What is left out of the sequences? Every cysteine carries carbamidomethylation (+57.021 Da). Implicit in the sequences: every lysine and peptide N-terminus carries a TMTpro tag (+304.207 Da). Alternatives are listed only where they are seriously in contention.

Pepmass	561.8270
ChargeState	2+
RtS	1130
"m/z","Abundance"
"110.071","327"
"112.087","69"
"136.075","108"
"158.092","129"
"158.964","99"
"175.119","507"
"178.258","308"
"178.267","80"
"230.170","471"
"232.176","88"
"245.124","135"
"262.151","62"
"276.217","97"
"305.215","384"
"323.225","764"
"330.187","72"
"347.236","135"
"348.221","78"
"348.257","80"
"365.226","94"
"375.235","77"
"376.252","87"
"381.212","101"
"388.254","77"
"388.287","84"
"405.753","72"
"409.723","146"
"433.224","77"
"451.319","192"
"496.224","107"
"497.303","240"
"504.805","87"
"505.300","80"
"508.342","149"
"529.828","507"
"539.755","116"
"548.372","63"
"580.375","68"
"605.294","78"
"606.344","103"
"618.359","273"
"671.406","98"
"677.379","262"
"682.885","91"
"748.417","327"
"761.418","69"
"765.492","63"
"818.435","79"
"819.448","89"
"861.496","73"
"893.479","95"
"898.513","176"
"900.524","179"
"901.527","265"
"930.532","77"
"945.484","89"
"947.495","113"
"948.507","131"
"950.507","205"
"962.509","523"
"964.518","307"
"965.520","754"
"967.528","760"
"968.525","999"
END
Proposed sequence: AETAALSR
ID confidence: 99%
Mods: only the fixed ones
Molecular formula: C41[13C]7H84N12[15N]2O16
Precursor error: +2.6 ppm
Bonds covered: 7 of 7
Protein: Smoothelin (Smtn, A0AAQ4VMU7)
Location: 60-67
Taxon: Mus musculus
Precursor neutral mass: 1121.639 Da
Stretches of unproven order: none
Fragment annotation:
m/z 175.119: y1
m/z 262.151: y2
m/z 375.235: y3
m/z 618.359: y6
m/z 376.252: b1
m/z 505.300: b2
m/z 606.344: b3
m/z 677.379: b4
m/z 748.417: b5
m/z 861.496: b6
m/z 158.092: y1-NH3
m/z 245.124: y2-NH3
m/z 348.257: a1
m/z 112.087: imm(R-NH3)
m/z 305.215: intact tag

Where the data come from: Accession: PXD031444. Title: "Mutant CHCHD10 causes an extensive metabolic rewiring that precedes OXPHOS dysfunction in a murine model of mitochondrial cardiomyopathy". Organism: Mus musculus. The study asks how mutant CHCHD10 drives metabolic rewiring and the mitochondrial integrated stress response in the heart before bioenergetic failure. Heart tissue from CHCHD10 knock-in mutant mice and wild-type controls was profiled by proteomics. Sample details: material: heart. Protease used: trypsin. Fragmentation: HCD; instrument: Orbitrap Fusion Lumos.